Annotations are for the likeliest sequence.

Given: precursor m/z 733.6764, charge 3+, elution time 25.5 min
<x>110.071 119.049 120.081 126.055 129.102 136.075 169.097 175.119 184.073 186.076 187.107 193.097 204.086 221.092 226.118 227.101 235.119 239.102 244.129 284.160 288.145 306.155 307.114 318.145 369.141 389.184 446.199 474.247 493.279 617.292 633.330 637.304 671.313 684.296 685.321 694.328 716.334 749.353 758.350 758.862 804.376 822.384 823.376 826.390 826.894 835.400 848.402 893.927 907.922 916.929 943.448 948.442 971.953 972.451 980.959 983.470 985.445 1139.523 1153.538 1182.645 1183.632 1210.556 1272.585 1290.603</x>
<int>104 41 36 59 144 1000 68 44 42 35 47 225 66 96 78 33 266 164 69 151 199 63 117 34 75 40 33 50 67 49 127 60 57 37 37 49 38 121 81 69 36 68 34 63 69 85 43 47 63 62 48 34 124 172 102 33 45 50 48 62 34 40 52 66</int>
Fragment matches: 239.102 y2+ | 684.296 y7+ | 235.119 b2+ | 306.155 b3+ | 474.247 b5+ | 637.304 b6+ | 694.328 b7+ | 822.384 b8+ | 1153.538 b11+ | 1290.603 b12+ | 758.350 b14++ | 835.400 b16++ | 916.929 b17++ | 980.959 b19++ | 221.092 y2-H2O+ | 288.145 b3-H2O+ | 804.376 b8-H2O+ | 972.451 b10-H2O+ | 1272.585 b12-H2O+ | 685.321 b13-H2O++ | 749.353 b14-H2O++ | 826.390 b16-H2O++ | 826.894 b16-NH3++ | 907.922 b17-H2O++ | 943.448 b18-H2O++ | 971.953 b19-H2O++ | 169.097 int. PA | 226.118 int. QP | 318.145 int. PGY | 389.184 int. PAYG | 446.199 int. YGQP | 110.071 imm(H) | 136.075 imm(Y)
Candidates, best first: {"HPAPAYGQPAYHPQPGYAGYG": "99%"}
Mods: none | Elemental formula: C103H135N27O28 | Matched intensity: 64% | Cleavages seen: 12 of 20 | Neutral mass: 2198.007 Da

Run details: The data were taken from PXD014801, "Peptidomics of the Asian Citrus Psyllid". Organism(s): Diaphorina citri. The study develops methods to extract endogenous peptides from the Asian citrus psyllid, the insect vector of the bacteria causing Huanglongbing, and describes its native peptidome with a focus on candidate neuropeptides. Phenol, chloroform/methanol and TCA/acetone extraction methods were compared. The analysis was done without digesting the sample with a protease. Instrument | Orbitrap Fusion Lumos.